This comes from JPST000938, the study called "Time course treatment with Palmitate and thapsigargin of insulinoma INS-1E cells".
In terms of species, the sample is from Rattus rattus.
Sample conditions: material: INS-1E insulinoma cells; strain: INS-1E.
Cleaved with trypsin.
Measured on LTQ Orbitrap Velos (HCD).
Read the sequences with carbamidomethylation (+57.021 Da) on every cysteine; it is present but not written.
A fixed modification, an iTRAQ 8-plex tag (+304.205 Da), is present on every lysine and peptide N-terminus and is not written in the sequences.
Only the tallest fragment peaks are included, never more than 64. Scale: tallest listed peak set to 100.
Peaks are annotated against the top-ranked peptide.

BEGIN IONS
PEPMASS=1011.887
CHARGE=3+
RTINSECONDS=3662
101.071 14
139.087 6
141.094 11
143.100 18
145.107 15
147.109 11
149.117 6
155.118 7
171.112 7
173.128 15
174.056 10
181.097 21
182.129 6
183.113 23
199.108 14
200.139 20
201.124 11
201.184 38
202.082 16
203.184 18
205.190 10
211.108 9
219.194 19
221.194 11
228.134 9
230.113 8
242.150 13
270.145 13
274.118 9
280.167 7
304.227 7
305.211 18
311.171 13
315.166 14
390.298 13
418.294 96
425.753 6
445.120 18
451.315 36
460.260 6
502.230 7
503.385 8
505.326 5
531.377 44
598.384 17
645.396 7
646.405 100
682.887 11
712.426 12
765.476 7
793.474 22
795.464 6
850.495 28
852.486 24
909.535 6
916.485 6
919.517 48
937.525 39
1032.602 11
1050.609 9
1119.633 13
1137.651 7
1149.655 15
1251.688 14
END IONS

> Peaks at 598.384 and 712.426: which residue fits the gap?
The spacing of 114.042 matches asparagine (N), whose residue mass is 114.043.

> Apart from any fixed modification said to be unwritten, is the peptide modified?
Yes. Reportable: oxidation on M19.

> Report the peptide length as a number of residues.
Residues: 22.

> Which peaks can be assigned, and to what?
101.071: immonium Q | 171.112: PT-28 internal | 173.128: SL-28 internal | 181.097: PT-18 internal | 183.113: SL-18 internal | 199.108: PT internal | 200.139: NL-28 internal | 201.124: SL internal | 202.082: SN internal | 228.134: NL internal | 230.113: TQ internal | 242.150: LQ internal | 305.211: whole tag | 315.166: LSN internal | 390.298: a1 | 418.294: b1 | 451.315: y1 | 502.230: PTVGM(+15.99) internal | 503.385: a2 | 531.377: b2 | 598.384: y2 | 646.405: b3 | 712.426: y3 | 765.476: a4 | 793.474: b4 | 795.464: y4-64 | 850.495: b5 | 852.486: y5-64 | 909.535: a6 | 916.485: y5 | 919.517: b6-18 | 937.525: b6 | 1032.602: b7-18 | 1050.609: b7 | 1119.633: b8-18 | 1137.651: b8 | 1149.655: y8-64 | 1251.688: b9

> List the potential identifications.
LLDFGSLSNLQVTQPTVGM(+15.99)NFK, near certain

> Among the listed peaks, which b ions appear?
b1, b2, b3, b4, b5, b6, b7, b8 and b9.

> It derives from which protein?
Small ribosomal subunit protein eS17 (Rps17, P04644, Rattus norvegicus), residues 108 to 129; it is shared, with other genes numbering 5.

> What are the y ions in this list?
y1, y2, y3 and y5.